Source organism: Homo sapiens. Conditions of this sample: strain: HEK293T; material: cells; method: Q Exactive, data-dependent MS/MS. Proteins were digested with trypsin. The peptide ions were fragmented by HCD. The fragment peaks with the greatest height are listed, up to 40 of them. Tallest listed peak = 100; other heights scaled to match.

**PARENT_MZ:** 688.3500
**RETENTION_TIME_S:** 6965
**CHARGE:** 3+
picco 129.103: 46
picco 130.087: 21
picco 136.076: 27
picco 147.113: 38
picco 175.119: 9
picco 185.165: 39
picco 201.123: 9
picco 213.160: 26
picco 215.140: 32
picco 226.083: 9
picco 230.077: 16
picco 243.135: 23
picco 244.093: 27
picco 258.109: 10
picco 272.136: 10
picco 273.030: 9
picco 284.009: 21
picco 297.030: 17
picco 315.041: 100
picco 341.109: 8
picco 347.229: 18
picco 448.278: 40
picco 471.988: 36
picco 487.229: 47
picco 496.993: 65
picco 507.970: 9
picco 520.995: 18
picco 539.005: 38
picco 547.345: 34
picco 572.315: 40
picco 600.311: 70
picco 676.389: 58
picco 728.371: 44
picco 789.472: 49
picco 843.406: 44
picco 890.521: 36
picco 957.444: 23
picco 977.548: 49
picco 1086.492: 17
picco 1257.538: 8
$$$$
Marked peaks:
y1 +K	147.113
y3 +SL	347.229
y4 +T	448.278
y5 +V	547.345
y6 +E	676.389
y7 +L	789.472
y8 +T	890.521
y9 +S	977.548
b2 +DR	272.136
b4 +TN	487.229
b5 +I	600.311
b6 +Q	728.371
b7 +D	843.406
b8 +N	957.444
b9 +E	1086.492
y1-H2O	129.103
y1-NH3	130.087
b11-NH3	1257.538
a5	572.315
internal-VT	201.123
internal-TL	215.140
internal-DN	230.077
internal-LE	243.135
internal-QD	244.093
Shortlist:
  DRTNIQDNESTLEVTSLK: 99%
Formula: C84H143N25O35 | Monoisotopic mass: 2062.0178 Da | Intensity explained: 64% | Bonds covered: 14 of 17 | Source protein: Fanconi anemia group J protein (BRIP1, Q9BX63) | Protein positions: 898-915